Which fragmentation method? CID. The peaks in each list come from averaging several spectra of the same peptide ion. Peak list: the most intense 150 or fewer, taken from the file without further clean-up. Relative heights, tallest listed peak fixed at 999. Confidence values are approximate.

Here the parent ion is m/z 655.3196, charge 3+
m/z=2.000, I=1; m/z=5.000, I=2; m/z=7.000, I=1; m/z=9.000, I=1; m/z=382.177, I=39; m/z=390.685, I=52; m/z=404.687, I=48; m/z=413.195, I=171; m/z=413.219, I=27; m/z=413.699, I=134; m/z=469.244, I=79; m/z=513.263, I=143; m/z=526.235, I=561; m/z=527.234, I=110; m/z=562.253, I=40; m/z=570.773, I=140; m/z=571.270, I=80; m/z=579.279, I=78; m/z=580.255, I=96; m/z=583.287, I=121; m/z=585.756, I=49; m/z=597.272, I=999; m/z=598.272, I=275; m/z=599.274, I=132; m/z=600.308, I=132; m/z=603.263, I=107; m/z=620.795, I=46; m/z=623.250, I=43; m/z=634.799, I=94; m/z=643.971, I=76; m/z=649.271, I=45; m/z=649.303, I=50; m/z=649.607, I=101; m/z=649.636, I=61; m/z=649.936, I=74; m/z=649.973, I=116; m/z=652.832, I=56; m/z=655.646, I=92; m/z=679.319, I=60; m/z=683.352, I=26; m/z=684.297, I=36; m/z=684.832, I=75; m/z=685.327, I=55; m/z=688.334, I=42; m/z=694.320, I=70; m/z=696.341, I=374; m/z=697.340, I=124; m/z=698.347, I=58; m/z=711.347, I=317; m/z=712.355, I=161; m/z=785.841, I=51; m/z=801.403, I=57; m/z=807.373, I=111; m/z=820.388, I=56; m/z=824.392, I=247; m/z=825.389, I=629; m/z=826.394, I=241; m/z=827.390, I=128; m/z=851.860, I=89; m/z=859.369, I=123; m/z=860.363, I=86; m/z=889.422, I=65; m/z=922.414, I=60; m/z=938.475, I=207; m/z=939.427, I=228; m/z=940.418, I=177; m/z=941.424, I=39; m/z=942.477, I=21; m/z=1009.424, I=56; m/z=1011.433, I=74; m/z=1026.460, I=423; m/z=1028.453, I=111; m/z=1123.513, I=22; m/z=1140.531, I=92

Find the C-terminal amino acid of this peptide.
Arginine, i.e. R.

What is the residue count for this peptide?
A total of 17 residues.

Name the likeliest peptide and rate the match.
LHAFNQNISDQVAGYMR - 0.99

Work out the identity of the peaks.
404.687 → b7-NH3²⁺
413.195 → b7²⁺
413.699 → b7²⁺ iso1
469.244 → b4
513.263 → b9²⁺
526.235 → y4
527.234 → y4 iso1
562.253 → b10-NH3²⁺
570.773 → b10²⁺
571.270 → b10²⁺ iso1
580.255 → y5-NH3
583.287 → b5
597.272 → y5
598.272 → y5 iso1
599.274 → y5 iso2
634.799 → b11²⁺
649.303 → prec-H2O³⁺
649.636 → prec-H2O³⁺ iso1
649.973 → prec-H2O³⁺ iso2
679.319 → y6-NH3
683.352 → a6
694.320 → b6-NH3
696.341 → y6
697.340 → y6 iso1
698.347 → y6 iso2
711.347 → b6
712.355 → b6 iso1
807.373 → b7-H2O
824.392 → y7
825.389 → b7
826.394 → b7 iso1
827.390 → b7 iso2
922.414 → y8-NH3
938.475 → b8
939.427 → y8
940.418 → y8 iso1
941.424 → y8 iso2
1009.424 → y9-NH3
1026.460 → y9
1123.513 → b10-NH3
1140.531 → b10

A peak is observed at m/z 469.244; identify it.
m/z 469.244 is b4: the first 4 residues (LHAF), charge 1+.